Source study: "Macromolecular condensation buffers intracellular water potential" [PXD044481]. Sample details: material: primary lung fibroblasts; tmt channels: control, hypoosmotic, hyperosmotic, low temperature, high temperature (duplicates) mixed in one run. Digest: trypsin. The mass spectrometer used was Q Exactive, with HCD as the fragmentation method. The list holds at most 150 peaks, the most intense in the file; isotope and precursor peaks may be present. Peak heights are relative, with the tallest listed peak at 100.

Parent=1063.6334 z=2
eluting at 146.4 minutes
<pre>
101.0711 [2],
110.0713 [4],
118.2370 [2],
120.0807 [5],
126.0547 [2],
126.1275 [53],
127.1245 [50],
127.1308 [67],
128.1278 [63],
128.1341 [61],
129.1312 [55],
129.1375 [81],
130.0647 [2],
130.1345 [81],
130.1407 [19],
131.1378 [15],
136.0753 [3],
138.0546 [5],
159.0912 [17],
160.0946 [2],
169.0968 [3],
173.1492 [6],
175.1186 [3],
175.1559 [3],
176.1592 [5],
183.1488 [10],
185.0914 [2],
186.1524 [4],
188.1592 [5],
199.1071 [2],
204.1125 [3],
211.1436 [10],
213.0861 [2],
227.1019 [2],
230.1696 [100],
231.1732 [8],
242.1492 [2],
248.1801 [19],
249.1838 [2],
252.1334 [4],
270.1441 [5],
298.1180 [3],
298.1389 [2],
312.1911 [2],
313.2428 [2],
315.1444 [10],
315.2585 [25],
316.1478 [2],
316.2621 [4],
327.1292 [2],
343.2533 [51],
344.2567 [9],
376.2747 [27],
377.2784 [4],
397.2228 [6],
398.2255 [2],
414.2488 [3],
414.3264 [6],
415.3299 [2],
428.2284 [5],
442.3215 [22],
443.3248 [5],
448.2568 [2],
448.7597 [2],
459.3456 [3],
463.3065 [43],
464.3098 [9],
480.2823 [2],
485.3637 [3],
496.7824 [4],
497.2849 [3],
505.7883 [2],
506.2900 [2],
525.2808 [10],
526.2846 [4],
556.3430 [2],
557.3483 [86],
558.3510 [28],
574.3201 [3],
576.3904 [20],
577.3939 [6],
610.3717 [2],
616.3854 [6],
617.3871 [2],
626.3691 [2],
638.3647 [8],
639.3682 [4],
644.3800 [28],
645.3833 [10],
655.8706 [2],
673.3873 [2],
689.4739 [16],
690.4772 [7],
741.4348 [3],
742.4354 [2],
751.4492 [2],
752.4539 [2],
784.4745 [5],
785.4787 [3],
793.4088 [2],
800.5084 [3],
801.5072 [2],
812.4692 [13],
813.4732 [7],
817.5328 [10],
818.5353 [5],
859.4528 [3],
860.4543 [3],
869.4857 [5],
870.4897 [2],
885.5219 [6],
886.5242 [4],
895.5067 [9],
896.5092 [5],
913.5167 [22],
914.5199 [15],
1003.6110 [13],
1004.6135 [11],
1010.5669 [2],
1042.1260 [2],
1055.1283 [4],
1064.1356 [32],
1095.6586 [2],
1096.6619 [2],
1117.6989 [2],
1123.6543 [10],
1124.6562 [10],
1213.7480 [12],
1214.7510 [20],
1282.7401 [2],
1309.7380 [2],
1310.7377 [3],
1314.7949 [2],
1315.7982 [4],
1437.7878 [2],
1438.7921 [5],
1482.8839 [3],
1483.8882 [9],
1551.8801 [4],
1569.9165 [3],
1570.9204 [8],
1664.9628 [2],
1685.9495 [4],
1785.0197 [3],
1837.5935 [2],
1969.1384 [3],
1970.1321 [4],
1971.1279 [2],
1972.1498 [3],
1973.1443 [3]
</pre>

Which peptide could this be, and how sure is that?
1. (+229.16)-LVDSPATPIWQLISK(+229.16)	secure

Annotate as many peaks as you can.
m/z 101.0711: imm Q
m/z 126.1275: reporter ion
m/z 127.1245: reporter ion
m/z 127.1308: reporter ion
m/z 128.1278: reporter ion
m/z 128.1341: reporter ion
m/z 129.1312: reporter ion
m/z 129.1375: reporter ion
m/z 130.1345: reporter ion
m/z 130.1407: reporter ion
m/z 131.1378: reporter ion
m/z 159.0912: imm W
m/z 160.0946: imm W isotope
m/z 169.0968: internal PA
m/z 183.1488: internal PI-CO
m/z 185.0914: internal SP
m/z 199.1071: internal TP
m/z 211.1436: internal PI
m/z 230.1696: intact tag
m/z 231.1732: intact tag isotope
m/z 242.1492: internal QL
m/z 252.1334: internal PAT-H2O
m/z 270.1441: internal PAT
m/z 312.1911: internal TPI
m/z 315.1444: internal WQ
m/z 315.2585: a1
m/z 316.1478: internal WQ isotope
m/z 316.2621: a1 isotope
m/z 343.2533: b1
m/z 344.2567: b1 isotope
m/z 376.2747: y1
m/z 377.2784: y1 isotope
m/z 397.2228: internal PIW
m/z 398.2255: internal PIW isotope
m/z 414.3264: a2
m/z 415.3299: a2 isotope
m/z 428.2284: internal IWQ
m/z 442.3215: b2
m/z 443.3248: b2 isotope
m/z 463.3065: y2
m/z 464.3098: y2 isotope
m/z 480.2823: internal PATPI
m/z 525.2808: internal PIWQ
m/z 526.2846: internal PIWQ isotope
m/z 557.3483: b3
m/z 558.3510: b3 isotope
m/z 576.3904: y3
m/z 577.3939: y3 isotope
m/z 616.3854: a4
m/z 617.3871: a4 isotope
m/z 626.3691: b4-H2O
m/z 638.3647: internal PIWQL
m/z 639.3682: internal PIWQL isotope
m/z 644.3800: b4
m/z 645.3833: b4 isotope
m/z 689.4739: y4
m/z 690.4772: y4 isotope
m/z 741.4348: b5
m/z 742.4354: b5 isotope
m/z 751.4492: internal PIWQLI
m/z 752.4539: internal PIWQLI isotope
m/z 784.4745: a6
m/z 785.4787: a6 isotope
m/z 800.5084: y5-NH3
m/z 801.5072: y5-NH3 isotope
m/z 812.4692: b6
m/z 813.4732: b6 isotope
m/z 817.5328: y5
m/z 818.5353: y5 isotope
m/z 885.5219: a7
m/z 886.5242: a7 isotope
m/z 895.5067: b7-H2O
m/z 896.5092: b7-H2O isotope
m/z 913.5167: b7
m/z 914.5199: b7 isotope
m/z 1003.6110: y6
m/z 1004.6135: y6 isotope
m/z 1010.5669: b8
m/z 1055.1283: precursor-NH3++
m/z 1095.6586: a9
m/z 1096.6619: a9 isotope
m/z 1123.6543: b9
m/z 1124.6562: b9 isotope
m/z 1213.7480: y8
m/z 1309.7380: b10
m/z 1310.7377: b10 isotope
m/z 1314.7949: y9
m/z 1315.7982: y9 isotope
m/z 1437.7878: b11
m/z 1482.8839: y11
m/z 1569.9165: y12

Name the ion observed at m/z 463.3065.
The peak at m/z 463.3065 is y2: the last 2 residues (SK), charge 1+.

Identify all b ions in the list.
b1, b2, b3, b4, b5, b6, b7, b8, b9, b10 and b11.